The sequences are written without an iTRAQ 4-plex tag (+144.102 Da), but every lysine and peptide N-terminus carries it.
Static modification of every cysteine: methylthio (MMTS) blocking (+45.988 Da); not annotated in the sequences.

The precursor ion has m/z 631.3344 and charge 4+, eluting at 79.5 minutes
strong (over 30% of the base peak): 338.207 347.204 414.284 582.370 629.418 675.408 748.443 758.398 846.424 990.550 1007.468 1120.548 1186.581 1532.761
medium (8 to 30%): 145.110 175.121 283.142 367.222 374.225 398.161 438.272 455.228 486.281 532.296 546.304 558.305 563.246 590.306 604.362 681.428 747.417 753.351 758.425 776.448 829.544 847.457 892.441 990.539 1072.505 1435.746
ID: SKGNTVDPQGLIDRYGADTAR
Assignment confidence: 90%
Lower-ranked matches: none close
Calculated monoisotopic mass: 2521.3128 Da; Intensity explained: 46%; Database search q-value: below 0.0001; From protein: Leucine--tRNA ligase (leuS, A0A2W1K6E6); Location: 586-606; Species: Acidithiobacillus ferrooxidans; Precursor neutral mass: 2521.308 Da
Fragment assignments: [(145.110, "whole tag"), (175.121, "y1"), (283.142, "internal PQG"), (338.207, "b4 2+"), (347.204, "y3"), (455.228, "y8 2+"), (675.408, "b4"), (753.351, "y7"), (758.425, "b5-H2O"), (776.448, "b5"), (892.441, "y8-NH3"), (990.550, "b7"), (1007.468, "y9-NH3"), (1120.548, "y10-NH3"), (1435.746, "y13"), (1532.761, "y14")]

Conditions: Source species: Acidithiobacillus ferrooxidans ATCC 53993. Experimental condition: strain: ATCC 53993; material: cells; itraq mix: control (114), adapted to 100 mM CdSO4 (115), 60 min shock in 75 mM CdSO4 (116). Protease for the digest: trypsin. The spectra were recorded on TripleTOF 5600.